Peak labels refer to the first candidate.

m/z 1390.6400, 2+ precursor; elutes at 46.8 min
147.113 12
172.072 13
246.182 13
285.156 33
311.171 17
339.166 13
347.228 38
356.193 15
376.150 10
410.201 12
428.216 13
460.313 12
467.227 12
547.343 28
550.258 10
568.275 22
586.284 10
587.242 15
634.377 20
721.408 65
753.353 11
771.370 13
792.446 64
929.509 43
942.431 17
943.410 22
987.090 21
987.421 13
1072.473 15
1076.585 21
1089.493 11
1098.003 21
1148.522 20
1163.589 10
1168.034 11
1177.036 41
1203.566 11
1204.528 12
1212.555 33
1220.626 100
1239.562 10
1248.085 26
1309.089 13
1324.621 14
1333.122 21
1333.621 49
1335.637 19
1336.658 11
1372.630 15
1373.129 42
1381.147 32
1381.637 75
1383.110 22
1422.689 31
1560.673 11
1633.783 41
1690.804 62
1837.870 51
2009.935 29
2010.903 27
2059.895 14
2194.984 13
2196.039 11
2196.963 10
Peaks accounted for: y12 at 1220.626; parent-H2O++ at 1381.637; y7 at 721.408; y8 at 792.446; y17 at 1690.804; y18 at 1837.870; y28++ isotope at 1333.621; y9 at 929.509; y16 at 1633.783; y24++ at 1177.036; y3 at 347.228; y25++ at 1212.555; y14 at 1422.689; y20 at 2009.935; y5 at 547.343; y26++ at 1248.085; b7-H2O at 568.275; b11 at 943.410; y10 at 1076.585; y22++ at 1098.003; y28++ at 1333.122; y6 at 634.377; y23++ at 1148.522; y13 at 1335.637; b12-H2O at 1072.473; b22 at 2059.895; y28-NH3++ at 1324.621; b5 at 428.216; b28-NH3++ at 1309.089; y22 at 2194.984; y2 at 246.182; b9 at 771.370; b4-H2O at 339.166; y4 at 460.313; b6-H2O at 467.227; b5-H2O at 410.201; y1 at 147.113; y22-NH3++ at 1089.493; y24-H2O++ at 1168.034; b17 at 1560.673; b9-H2O at 753.353; y25-H2O++ at 1203.566; y26-NH3++ at 1239.562; b7 at 586.284; y11 at 1163.589
Sequences that fit:
#1 N(deam)GLAAGTGQGDFGPNSDGSFHASSSLTVK 80%
#2 NGLAAGTGQGDFGPNSDGSFHASSSLTVK with an M+1 precursor 20%
The 1 Da shift has two readings: isotope or deamidation.
Source protein: IgG receptor FcRn large subunit p51 (FCGRT, P55899) | Residues: 238-266 | Species: Homo sapiens | Measured neutral mass: 2779.265 Da

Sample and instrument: The sample originates from Homo sapiens. Cleaved with trypsin. For these spectra the fragmentation method was HCD.